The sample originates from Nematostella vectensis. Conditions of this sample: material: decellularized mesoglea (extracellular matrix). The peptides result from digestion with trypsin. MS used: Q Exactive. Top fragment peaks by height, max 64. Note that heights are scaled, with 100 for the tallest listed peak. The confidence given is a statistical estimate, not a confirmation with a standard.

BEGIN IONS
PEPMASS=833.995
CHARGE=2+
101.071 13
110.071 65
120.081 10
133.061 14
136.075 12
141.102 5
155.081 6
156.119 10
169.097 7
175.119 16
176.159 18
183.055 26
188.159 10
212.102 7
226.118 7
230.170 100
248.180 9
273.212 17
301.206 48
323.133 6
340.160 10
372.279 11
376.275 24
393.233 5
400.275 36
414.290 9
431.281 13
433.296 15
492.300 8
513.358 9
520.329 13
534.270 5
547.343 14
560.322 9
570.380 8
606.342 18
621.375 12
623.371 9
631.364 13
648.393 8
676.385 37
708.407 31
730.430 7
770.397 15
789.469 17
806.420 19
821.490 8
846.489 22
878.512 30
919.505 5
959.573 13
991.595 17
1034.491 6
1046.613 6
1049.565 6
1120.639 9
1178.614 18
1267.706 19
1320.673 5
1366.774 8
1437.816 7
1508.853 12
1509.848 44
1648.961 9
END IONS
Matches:
1. [+229.1629]-AVFELGISTSGK[+229.1629] (very high, 99%)
Modifications: a TMT 6/10/11-plex tag on the N-terminus and a TMT 6/10/11-plex tag on K12; Chemical formula: C70[13C]8H129N15[15N]2O22; Calculated mass: 1665.9707 Da; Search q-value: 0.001; Protein: COMM domain-containing protein (NEMVEDRAFT_v1g235966, A7SUC8); Location: 154-165; Taxon: Nematostella vectensis; Observed mass: 1665.975 Da; Order not shown by the fragments: none
Annotation:
| m/z | ion |
|---|---|
| 376.28 | y1 |
| 433.30 | y2 |
| 520.33 | y3 |
| 621.38 | y4 |
| 708.41 | y5 |
| 821.49 | y6 |
| 878.51 | y7 |
| 991.60 | y8 |
| 1120.64 | y9 |
| 1267.71 | y10 |
| 1366.77 | y11 |
| 301.21 | b1 |
| 400.28 | b2 |
| 547.34 | b3 |
| 676.39 | b4 |
| 789.47 | b5 |
| 846.49 | b6 |
| 959.57 | b7 |
| 1046.61 | b8 |
| 273.21 | a1 |
| 372.28 | a2 |
| 648.39 | a4 |
| 120.08 | imm F |
| 230.17 | whole tag |